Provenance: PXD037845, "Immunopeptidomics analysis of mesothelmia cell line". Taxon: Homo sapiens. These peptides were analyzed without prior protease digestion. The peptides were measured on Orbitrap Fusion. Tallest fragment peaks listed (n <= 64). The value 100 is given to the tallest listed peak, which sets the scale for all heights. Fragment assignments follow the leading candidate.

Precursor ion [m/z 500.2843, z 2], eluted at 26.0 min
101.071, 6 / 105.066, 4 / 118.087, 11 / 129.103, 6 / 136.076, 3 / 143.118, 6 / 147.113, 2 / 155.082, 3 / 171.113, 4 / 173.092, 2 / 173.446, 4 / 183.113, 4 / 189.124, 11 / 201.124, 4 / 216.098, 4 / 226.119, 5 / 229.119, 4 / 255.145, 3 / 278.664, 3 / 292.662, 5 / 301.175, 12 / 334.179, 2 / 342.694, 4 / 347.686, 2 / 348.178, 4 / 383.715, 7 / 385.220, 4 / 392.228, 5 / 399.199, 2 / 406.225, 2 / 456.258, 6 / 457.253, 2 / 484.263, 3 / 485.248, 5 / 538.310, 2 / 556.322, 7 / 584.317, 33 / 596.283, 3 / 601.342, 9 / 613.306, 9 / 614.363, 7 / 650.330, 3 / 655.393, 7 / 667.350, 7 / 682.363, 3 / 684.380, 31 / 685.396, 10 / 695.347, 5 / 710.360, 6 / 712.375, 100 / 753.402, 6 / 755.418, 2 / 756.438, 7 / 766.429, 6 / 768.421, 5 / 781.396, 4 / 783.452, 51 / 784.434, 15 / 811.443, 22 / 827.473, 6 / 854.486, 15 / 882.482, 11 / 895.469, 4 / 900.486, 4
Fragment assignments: 118.087 -> y1 +V, 189.124 -> y2 +A, 900.486 -> y8, 229.119 -> b2 +VE, 385.220 -> b3 +R, 456.258 -> b4 +A, 584.317 -> b5 +Q, 292.662 -> b5^2, 712.375 -> b6 +Q, 811.443 -> b7 +V, 406.225 -> b7^2, 882.482 -> b8 +A, 171.113 -> y2-H2O, 695.347 -> b6-NH3, 347.686 -> b6-H2O^2, 348.178 -> b6-NH3^2, 201.124 -> a2, 556.322 -> a5, 684.380 -> a6, 783.452 -> a7, 854.486 -> a8, 484.263 -> internal RAQQ, 485.248 -> internal ERAQ, 101.071 -> imm Q
Candidates, best first:
- VERAQQVAV	0.99
Theoretical neutral mass: 998.5509 Da | Precursor error: +3.2 ppm | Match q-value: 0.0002 | Protein match: Flotillin-1 (FLOT1, O75955) | Protein's organism: Homo sapiens | Observed mass: 998.554 Da | Residues the ladder does not order: none